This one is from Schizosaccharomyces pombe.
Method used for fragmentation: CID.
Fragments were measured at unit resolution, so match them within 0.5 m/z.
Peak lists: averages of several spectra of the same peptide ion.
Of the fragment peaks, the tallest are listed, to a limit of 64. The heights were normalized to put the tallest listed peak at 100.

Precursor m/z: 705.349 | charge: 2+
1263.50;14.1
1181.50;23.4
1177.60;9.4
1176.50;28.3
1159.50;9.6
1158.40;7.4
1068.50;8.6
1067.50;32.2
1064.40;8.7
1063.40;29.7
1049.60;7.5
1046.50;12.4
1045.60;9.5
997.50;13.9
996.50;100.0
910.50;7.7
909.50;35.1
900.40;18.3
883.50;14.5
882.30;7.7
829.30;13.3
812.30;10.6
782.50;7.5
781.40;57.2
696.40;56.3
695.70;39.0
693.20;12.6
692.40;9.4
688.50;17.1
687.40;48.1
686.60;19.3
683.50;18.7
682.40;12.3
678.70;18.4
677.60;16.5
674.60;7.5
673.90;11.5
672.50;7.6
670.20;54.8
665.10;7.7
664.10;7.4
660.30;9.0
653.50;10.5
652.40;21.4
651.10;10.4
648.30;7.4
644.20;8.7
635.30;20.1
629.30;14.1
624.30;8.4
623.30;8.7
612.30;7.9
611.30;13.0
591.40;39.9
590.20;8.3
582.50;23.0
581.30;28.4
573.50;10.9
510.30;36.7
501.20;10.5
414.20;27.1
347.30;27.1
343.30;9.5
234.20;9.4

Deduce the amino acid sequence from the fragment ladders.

The neutral mass of the precursor (m/z 705.349, 2+) is 1408.683 Da.

Reading the y ions from the C-terminus, with water plus a proton (19.018) as the start:
y2 234.20: +215.18 = possibly K/Q + S, or N + T
y3 347.30: +113.10 = L/I
y4 510.30: +163.00 = Y
y5 581.30: +71.00 = A
y7 781.40: +200.10 = possibly A + E, or C + P, or L/I + S, or T + V
y8 909.50: +128.10 = K/Q
y9 996.50: +87.00 = S
y10 1067.50: +71.00 = A
y11 1181.50: +114.00 = N
The gap from the last y ion to the whole peptide (MH+) is 228.19, which corresponds to possibly D + L/I, or E + V, or M + P, or N + N

Stepping through the b ions from the N-terminus, beginning from a proton (1.007):
b ion 343.30: +342.29 = possibly R + W
b ion 414.20: +70.90 = A
b ion 501.20: +87.00 = S
b ion 629.30: +128.10 = K/Q
b ion 829.30: +200.00 = possibly A + E, or C + P, or L/I + S, or T + V
b ion 900.40: +71.10 = A
b ion 1063.40: +163.00 = Y
b ion 1176.50: +113.10 = L/I
b ion 1263.50: +87.00 = S
Last b ion to MH+ minus water: 128.18 = K/Q

Sequence with mass gaps: <228.19>NAS(K/Q)<200.00>AYLS(K/Q). L stands for leucine or isoleucine, which have the same mass.

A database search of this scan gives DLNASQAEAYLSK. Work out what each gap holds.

DL accounts for the 228.19 gap (calc. 228.111).
AE accounts for the 200.00 gap (calc. 200.080).
Calculated mass 1408.683 Da; observed 1408.683 Da.

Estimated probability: 0.99
Interpreted peaks:
ion	m/z
y2	234.20
y3	347.30
y4	510.30
y5	581.30
y7	781.40
y8	909.50
y9	996.50
y10	1067.50
y11	1181.50
y11(2+)	591.40
y12(2+)	648.30
b3	343.30
b4	414.20
b5	501.20
b6	629.30
b8	829.30
b9	900.40
b10	1063.40
b11	1176.50
b12	1263.50
y6-H2O	692.40
y10-H2O	1049.60
b6-H2O	611.30
b7-H2O	682.40
b8-NH3	812.30
b9-H2O	882.30
b10-NH3	1046.50
b11-H2O	1158.40
b11-NH3	1159.50
precursor-H2O(2+)	696.40
y7 iso1	782.50
y8 iso1	910.50
y9 iso1	997.50
b10 iso1	1064.40
y10 iso1	1068.50
b11 iso1	1177.60